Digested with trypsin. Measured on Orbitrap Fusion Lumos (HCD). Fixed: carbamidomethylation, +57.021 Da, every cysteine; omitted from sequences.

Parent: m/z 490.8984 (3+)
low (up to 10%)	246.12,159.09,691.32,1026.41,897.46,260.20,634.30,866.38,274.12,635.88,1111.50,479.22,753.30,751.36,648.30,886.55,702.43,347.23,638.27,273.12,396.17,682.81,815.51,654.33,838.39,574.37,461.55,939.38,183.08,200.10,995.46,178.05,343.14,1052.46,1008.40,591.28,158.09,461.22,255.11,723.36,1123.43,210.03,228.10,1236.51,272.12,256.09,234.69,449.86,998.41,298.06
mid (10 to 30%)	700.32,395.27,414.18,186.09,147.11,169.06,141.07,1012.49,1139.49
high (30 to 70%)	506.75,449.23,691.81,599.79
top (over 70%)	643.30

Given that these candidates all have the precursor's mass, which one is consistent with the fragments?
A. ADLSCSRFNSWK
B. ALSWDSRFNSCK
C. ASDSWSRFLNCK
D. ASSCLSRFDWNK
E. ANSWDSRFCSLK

Option E. b and y ions matched in the spectrum: 2 for A, 2 for B, 2 for C, 2 for D and 13 for E.

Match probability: 99%
Annotated peaks: 643.30 -> y10 2+; 506.75 -> y8 2+; 449.23 -> y7 2+; 691.81 -> y11-NH3 2+; 599.79 -> y9 2+; 700.32 -> y11 2+; 186.09 -> b2; 147.11 -> y1; 169.06 -> b2-NH3; 1012.49 -> y8; 246.12 -> int SW-CO; 159.09 -> Imm-W; 691.32 -> y11-H2O 2+; 897.46 -> y7; 260.20 -> y2; 634.30 -> y10-H2O 2+; 274.12 -> int SW; 347.23 -> y3; 273.12 -> b3; 654.33 -> y5; 995.46 -> y8-NH3; 591.28 -> y9-NH3 2+; 158.09 -> a2; 255.11 -> b3-H2O; 256.09 -> b3-NH3